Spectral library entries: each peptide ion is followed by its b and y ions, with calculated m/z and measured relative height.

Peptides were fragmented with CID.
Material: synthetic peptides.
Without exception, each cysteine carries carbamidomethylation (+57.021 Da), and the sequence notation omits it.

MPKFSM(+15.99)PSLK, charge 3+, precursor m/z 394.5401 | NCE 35
- '147.11': 1 (y1)
- '222.64': 1 (y4^2)
- '229.10': 1 (b2)
- '252.64': 1 (b4^2)
- '260.20': 1 (y2)
- '296.15': 1 (b5^2)
- '296.16': 1 (y5^2)
- '339.68': 1 (y6^2)
- '347.23': 1 (y3)
- '357.20': 1 (b3)
- '369.67': 5 (b6^2)
- '413.21': 1 (y7^2)
- '418.20': 1 (b7^2)
- '444.28': 7 (y4)
- '461.71': 1 (b8^2)
- '477.26': 4 (y8^2)
- '504.26': 1 (b4)
- '518.25': 2 (b9^2)
- '525.79': 100 (y9^2)
- '591.30': 1 (b5)
- '591.32': 1 (y5)
- '678.35': 1 (y6)
- '738.33': 1 (b6)
- '825.42': 2 (y7)
- '835.38': 1 (b7)
- '922.42': 1 (b8)
- '953.51': 1 (y8)

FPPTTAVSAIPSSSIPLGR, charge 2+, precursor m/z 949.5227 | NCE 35
- '342.18': 1 (b3)
- '345.22': 1 (y3)
- '442.28': 13 (y4)
- '443.23': 4 (b4)
- '457.26': 1 (y9^2)
- '544.28': 1 (b5)
- '549.32': 1 (y11^2)
- '555.36': 2 (y5)
- '615.31': 4 (b6)
- '642.37': 2 (y13^2)
- '642.39': 2 (y6)
- '714.38': 11 (b7)
- '728.41': 1 (y15^2)
- '729.43': 2 (y7)
- '801.41': 3 (b8)
- '816.46': 2 (y8)
- '827.46': 5 (y17^2)
- '872.45': 13 (b9)
- '875.99': 21 (y18^2)
- '913.51': 100 (y9)
- '985.54': 38 (b10)
- '1026.59': 22 (y10)
- '1082.59': 1 (b11)
- '1097.63': 12 (y11)
- '1169.62': 1 (b12)
- '1184.66': 30 (y12)
- '1256.65': 1 (b13)
- '1283.73': 13 (y13)
- '1343.68': 1 (b14)
- '1354.77': 7 (y14)
- '1455.82': 3 (y15)
- '1456.77': 9 (b15)
- '1553.82': 1 (b16)
- '1556.86': 1 (y16)
- '1653.92': 9 (y17)
- '1666.91': 1 (b17)
- '1723.93': 1 (b18)
- '1750.97': 1 (y18)

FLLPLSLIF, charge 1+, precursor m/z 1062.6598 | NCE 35
- '374.24': 2 (b3)
- '392.25': 1 (y3)
- '471.30': 2 (b4)
- '479.29': 1 (y4)
- '584.38': 5 (b5)
- '592.37': 1 (y5)
- '671.41': 22 (b6)
- '689.42': 46 (y6)
- '784.50': 80 (b7)
- '802.51': 16 (y7)
- '897.58': 100 (b8)
- '915.59': 1 (y8)

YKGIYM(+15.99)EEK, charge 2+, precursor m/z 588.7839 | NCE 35
- '231.64': 1 (b4^2)
- '276.16': 3 (y2)
- '292.17': 19 (b2)
- '313.17': 1 (b5^2)
- '349.19': 2 (b3)
- '358.15': 1 (y5^2)
- '386.69': 1 (b6^2)
- '405.20': 1 (y3)
- '414.69': 1 (y6^2)
- '443.20': 1 (y7^2)
- '451.21': 1 (b7^2)
- '462.27': 7 (b4)
- '507.25': 21 (y8^2)
- '515.73': 2 (b8^2)
- '552.23': 8 (y4)
- '625.33': 3 (b5)
- '715.30': 25 (y5)
- '772.37': 2 (b6)
- '828.38': 6 (y6)
- '885.40': 100 (y7)
- '901.41': 6 (b7)
- '1013.50': 1 (y8)
- '1030.45': 9 (b8)

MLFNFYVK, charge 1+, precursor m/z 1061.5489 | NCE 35
- '392.20': 10 (b3)
- '409.24': 37 (y3)
- '506.24': 27 (b4)
- '556.31': 47 (y4)
- '653.31': 57 (b5)
- '670.36': 51 (y5)
- '816.37': 50 (b6)
- '817.42': 100 (y6)
- '915.44': 61 (b7)
- '930.51': 6 (y7)

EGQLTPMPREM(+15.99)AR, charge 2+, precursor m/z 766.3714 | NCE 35
- '246.16': 1 (y2)
- '315.13': 3 (b3)
- '388.20': 2 (y6^2)
- '393.19': 3 (y3)
- '428.21': 1 (b4)
- '502.24': 3 (y8^2)
- '522.23': 3 (y4)
- '529.26': 4 (b5)
- '552.77': 5 (y9^2)
- '570.28': 3 (b10^2)
- '609.31': 4 (y10^2)
- '626.31': 1 (b6)
- '643.80': 1 (b11^2)
- '673.34': 3 (y11^2)
- '678.34': 1 (y5)
- '701.85': 71 (y12^2)
- '757.35': 100 (b7)
- '775.39': 2 (y6)
- '854.41': 1 (b8)
- '1003.48': 3 (y8)
- '1010.51': 3 (b9)
- '1104.53': 1 (y9)
- '1139.55': 6 (b10)
- '1217.61': 1 (y10)
- '1286.59': 1 (b11)
- '1357.62': 5 (b12)

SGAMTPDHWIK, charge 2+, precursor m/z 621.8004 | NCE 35
- '216.10': 11 (b3)
- '260.20': 3 (y2)
- '347.14': 3 (b4)
- '398.21': 4 (y6^2)
- '399.17': 1 (b8^2)
- '446.28': 7 (y3)
- '448.19': 14 (b5)
- '492.21': 2 (b9^2)
- '514.26': 16 (y8^2)
- '545.24': 1 (b6)
- '549.77': 11 (y9^2)
- '578.28': 7 (y10^2)
- '583.34': 11 (y4)
- '660.27': 2 (b7)
- '698.36': 3 (y5)
- '795.41': 100 (y6)
- '797.32': 8 (b8)
- '896.46': 47 (y7)
- '983.40': 8 (b9)
- '1027.50': 9 (y8)
- '1096.49': 18 (b10)
- '1098.54': 1 (y9)
- '1155.56': 1 (y10)

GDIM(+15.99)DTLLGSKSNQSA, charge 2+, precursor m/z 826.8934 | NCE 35
- '286.14': 1 (b3)
- '305.15': 2 (y3)
- '419.19': 2 (y4)
- '433.18': 4 (b4)
- '446.23': 1 (y9^2)
- '506.22': 4 (y5)
- '548.20': 6 (b5)
- '553.30': 1 (y11^2)
- '574.29': 1 (b11^2)
- '634.32': 22 (y6)
- '649.25': 10 (b6)
- '674.82': 4 (b13^2)
- '684.33': 10 (y13^2)
- '721.35': 31 (y7)
- '738.85': 57 (b14^2)
- '740.87': 11 (y14^2)
- '762.33': 36 (b7)
- '778.37': 100 (y8)
- '782.37': 43 (b15^2)
- '798.38': 10 (y15^2)
- '875.42': 46 (b8)
- '891.45': 47 (y9)
- '932.44': 11 (b9)
- '1004.54': 13 (y10)
- '1019.47': 11 (b10)
- '1105.58': 10 (y11)
- '1147.57': 8 (b11)
- '1220.61': 7 (y12)
- '1234.60': 6 (b12)
- '1348.64': 9 (b13)
- '1367.65': 1 (y13)
- '1476.70': 2 (b14)
- '1480.73': 1 (y14)

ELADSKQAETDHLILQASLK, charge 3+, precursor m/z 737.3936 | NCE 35
- '243.13': 3 (b2)
- '260.20': 3 (y2)
- '314.17': 3 (b3)
- '330.21': 1 (y6^2)
- '347.23': 5 (y3)
- '418.27': 9 (y4)
- '422.21': 2 (b8^2)
- '429.20': 3 (b4)
- '443.29': 3 (y8^2)
- '511.82': 38 (y9^2)
- '516.23': 5 (b5)
- '537.26': 5 (b10^2)
- '546.32': 14 (y5)
- '569.33': 13 (y10^2)
- '594.77': 69 (b11^2)
- '619.86': 19 (y11^2)
- '644.33': 14 (b6)
- '659.41': 38 (y6)
- '663.30': 12 (b12^2)
- '684.38': 8 (y12^2)
- '719.84': 100 (b13^2)
- '772.38': 57 (b7)
- '772.49': 57 (y7)
- '776.39': 12 (b14^2)
- '783.93': 30 (y14^2)
- '832.93': 6 (b15^2)
- '843.42': 3 (b8)
- '847.98': 8 (y15^2)
- '885.58': 29 (y8)
- '949.00': 14 (y17^2)
- '972.46': 9 (b9)
- '975.99': 12 (b18^2)
- '1022.64': 8 (y9)
- '1032.53': 14 (b19^2)
- '1041.07': 3 (y19^2)
- '1073.51': 2 (b10)
- '1137.66': 1 (y10)
- '1188.54': 9 (b11)
- '1238.71': 3 (y11)
- '1325.60': 1 (b12)
- '1367.75': 1 (y12)
- '1664.85': 1 (b15)

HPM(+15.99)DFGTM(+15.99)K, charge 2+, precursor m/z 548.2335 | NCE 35
- '235.12': 25 (b2)
- '249.09': 3 (b4^2)
- '294.15': 5 (y2)
- '300.15': 4 (y5^2)
- '322.63': 1 (b5^2)
- '351.14': 1 (b6^2)
- '357.66': 2 (y6^2)
- '382.15': 1 (b3)
- '395.20': 2 (y3)
- '401.66': 1 (b7^2)
- '431.18': 1 (y7^2)
- '452.22': 3 (y4)
- '475.18': 10 (b8^2)
- '479.70': 100 (y8^2)
- '497.18': 29 (b4)
- '599.29': 36 (y5)
- '644.25': 1 (b5)
- '701.27': 1 (b6)
- '714.31': 5 (y6)
- '802.32': 3 (b7)
- '861.35': 19 (y7)
- '949.35': 12 (b8)
- '958.40': 20 (y8)

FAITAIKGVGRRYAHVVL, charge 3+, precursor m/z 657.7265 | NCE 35
- '219.11': 7 (b2)
- '231.17': 3 (y2)
- '330.24': 1 (y3)
- '332.20': 2 (b3)
- '351.20': 1 (y6^2)
- '373.23': 3 (b7^2)
- '429.25': 2 (y7^2)
- '433.24': 3 (b4)
- '451.28': 1 (b9^2)
- '467.30': 1 (y4)
- '504.28': 5 (b5)
- '507.30': 2 (y8^2)
- '535.81': 4 (y9^2)
- '538.33': 3 (y5)
- '557.84': 4 (b11^2)
- '585.35': 46 (y10^2)
- '613.86': 77 (y11^2)
- '617.37': 4 (b6)
- '635.89': 14 (b12^2)
- '677.91': 10 (y12^2)
- '701.40': 3 (y6)
- '717.42': 1 (b13^2)
- '734.45': 17 (y13^2)
- '745.46': 3 (b7)
- '769.97': 30 (y14^2)
- '802.48': 2 (b8)
- '820.49': 100 (y15^2)
- '821.47': 37 (b15^2)
- '857.50': 6 (y7)
- '871.00': 51 (b16^2)
- '877.03': 76 (y16^2)
- '901.55': 4 (b9)
- '912.55': 17 (y17^2)
- '920.54': 24 (b17^2)
- '958.57': 3 (b10)
- '1013.60': 1 (y8)
- '1070.62': 1 (y9)
- '1114.67': 1 (b11)
- '1169.69': 1 (y10)